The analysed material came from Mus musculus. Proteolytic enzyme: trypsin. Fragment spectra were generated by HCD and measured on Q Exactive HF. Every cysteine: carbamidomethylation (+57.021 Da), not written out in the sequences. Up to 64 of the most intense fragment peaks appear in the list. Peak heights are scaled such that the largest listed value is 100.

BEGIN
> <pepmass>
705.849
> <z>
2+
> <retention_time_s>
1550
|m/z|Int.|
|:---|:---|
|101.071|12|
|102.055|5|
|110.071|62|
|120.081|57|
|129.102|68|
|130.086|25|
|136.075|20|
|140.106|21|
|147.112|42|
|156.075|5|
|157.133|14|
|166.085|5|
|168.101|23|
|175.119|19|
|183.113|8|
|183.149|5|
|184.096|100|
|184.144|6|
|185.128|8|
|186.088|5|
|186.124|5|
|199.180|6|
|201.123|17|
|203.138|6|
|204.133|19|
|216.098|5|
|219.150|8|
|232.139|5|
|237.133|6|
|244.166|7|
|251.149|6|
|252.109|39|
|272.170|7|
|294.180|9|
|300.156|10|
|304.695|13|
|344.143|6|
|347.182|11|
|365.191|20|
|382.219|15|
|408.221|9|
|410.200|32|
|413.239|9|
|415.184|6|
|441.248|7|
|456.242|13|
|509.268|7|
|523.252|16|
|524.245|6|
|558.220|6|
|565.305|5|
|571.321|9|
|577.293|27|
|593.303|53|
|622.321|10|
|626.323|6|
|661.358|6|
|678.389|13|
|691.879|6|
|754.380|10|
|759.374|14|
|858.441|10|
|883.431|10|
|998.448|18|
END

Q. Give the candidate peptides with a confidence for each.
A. IAK(succ)DEGANAFFK, 0.99

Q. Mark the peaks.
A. 147.112 y1, 294.180 y2, 441.248 y3, 626.323 y5, 754.380 y7, 883.431 y8, 998.448 y9, 185.128 b2, 413.239 b3, 129.102 y1-H2O, 130.086 y1-NH3, 157.133 a2, 415.184 int. AK(succ)D, 102.055 imm E, 120.081 imm F

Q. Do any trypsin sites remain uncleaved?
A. Zero.

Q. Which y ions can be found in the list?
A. y1, y2, y3, y5, y7, y8 and y9.

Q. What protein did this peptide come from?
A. ADP/ATP translocase 1 (Slc25a4, P48962), residues 261 to 272.